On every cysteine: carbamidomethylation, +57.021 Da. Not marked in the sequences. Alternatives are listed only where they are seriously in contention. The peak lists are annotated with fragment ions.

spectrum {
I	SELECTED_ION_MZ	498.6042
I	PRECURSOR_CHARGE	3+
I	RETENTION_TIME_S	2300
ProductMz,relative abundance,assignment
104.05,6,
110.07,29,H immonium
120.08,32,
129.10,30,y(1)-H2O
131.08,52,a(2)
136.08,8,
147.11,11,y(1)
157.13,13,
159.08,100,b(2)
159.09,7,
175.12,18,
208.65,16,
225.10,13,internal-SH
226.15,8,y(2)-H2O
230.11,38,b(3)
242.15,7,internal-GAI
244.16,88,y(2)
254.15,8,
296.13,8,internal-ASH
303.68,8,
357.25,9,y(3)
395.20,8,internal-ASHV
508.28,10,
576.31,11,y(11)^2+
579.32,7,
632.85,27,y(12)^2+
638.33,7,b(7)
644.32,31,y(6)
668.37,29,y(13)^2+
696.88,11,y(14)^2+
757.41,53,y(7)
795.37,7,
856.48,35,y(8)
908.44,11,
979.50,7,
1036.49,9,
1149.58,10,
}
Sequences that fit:
  TGAIASHVLGDDLPK, probability 0.99
Elemental formula: C65H108N18O22; Monoisotopic mass: 1492.7886 Da; Error: +1.5 ppm; Bonds covered: 10 of 14; Stretches of unproven order: A5-H7, G10-D12

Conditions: The sample analysed here came from Burkholderia sp. H5.7(2011). Sample details: strain: SRS-46; genome: SAMN08567954; material: cells; treatment: untreated (no uranium); dose: 0 µM uranium; time: 1 day; medium: 4 M medium with 0.04% yeast extract. Enzyme: trypsin. MS/MS acquired on Q Exactive.